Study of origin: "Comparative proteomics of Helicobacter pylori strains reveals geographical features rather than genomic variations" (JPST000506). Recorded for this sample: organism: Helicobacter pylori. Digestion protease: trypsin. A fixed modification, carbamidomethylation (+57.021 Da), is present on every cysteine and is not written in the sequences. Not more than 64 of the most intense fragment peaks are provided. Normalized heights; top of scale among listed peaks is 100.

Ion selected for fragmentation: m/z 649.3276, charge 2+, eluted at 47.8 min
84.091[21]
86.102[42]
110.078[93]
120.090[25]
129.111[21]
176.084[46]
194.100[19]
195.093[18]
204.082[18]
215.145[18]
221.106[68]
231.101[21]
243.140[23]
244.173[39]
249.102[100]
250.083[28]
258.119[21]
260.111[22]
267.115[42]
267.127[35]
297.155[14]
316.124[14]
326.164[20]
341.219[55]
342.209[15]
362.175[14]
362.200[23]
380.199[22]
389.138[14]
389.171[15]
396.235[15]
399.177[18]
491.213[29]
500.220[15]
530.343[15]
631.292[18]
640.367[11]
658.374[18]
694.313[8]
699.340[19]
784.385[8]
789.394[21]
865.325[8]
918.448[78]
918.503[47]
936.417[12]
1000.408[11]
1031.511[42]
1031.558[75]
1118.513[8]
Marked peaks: 530.343: y4, 658.374: y5 +Q, 918.448: y7 +EM, 1031.558: y8 +L, 267.115: b2 +EH, 380.199: b3 +L, 640.367: y5-H2O, 249.102: b2-H2O, 362.175: b3-H2O, 491.213: b4-H2O
Candidate peptides: {"EHLEMQELLR": "90%"}
Mods: none | Molecular formula: C55H92N16O18S | Measured neutral mass: 1296.641 Da | Stretches of unproven order: E1-H2, E4-M5, E7-R10